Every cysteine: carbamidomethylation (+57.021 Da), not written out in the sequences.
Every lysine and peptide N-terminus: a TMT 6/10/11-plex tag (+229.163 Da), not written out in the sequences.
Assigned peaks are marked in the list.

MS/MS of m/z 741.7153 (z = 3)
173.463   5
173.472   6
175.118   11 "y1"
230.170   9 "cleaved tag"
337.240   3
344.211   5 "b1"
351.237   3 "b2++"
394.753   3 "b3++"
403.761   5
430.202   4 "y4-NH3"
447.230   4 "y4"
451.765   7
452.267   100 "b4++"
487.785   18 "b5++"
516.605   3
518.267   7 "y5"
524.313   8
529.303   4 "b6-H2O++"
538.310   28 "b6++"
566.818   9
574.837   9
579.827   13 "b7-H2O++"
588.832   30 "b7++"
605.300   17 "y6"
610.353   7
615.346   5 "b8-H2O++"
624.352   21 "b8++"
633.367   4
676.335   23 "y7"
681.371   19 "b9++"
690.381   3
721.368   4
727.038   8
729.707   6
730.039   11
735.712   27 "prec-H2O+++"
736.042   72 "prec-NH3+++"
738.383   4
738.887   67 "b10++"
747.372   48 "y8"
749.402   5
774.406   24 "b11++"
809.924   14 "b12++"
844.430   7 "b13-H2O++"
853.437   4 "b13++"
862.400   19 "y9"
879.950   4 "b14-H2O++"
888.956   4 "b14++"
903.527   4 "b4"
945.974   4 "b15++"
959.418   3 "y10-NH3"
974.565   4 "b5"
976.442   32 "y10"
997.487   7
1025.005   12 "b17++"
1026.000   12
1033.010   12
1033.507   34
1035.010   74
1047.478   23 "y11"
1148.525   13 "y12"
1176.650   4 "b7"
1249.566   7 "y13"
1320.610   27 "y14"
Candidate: NKSDATTANDAASANASR
P(correct): 0.99
PTMs: only the fixed ones
Elemental formula: C83[13C]8H153N27[15N]2O35
Matched intensity: 75%
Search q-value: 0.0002
Source protein: RNA polymerase II degradation factor 1 (CTHT_0035110, G0S6P4)
Species: Chaetomium thermophilum
Observed mass: 2222.124 Da
Residues the ladder does not order: A16-S17

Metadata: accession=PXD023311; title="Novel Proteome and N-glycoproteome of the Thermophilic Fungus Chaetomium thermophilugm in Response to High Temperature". Species: Thermochaetoides thermophila. Sample details: strain: CGMCC 3.17990; material: mycelium; medium: CCM medium; time: 3 days growth; temperature: 30, 50 and 55 °C mixed in one TMT set; fraction: 14. Protein digestion was performed with trypsin. Precursors were fragmented using HCD; instrument: Q Exactive Plus.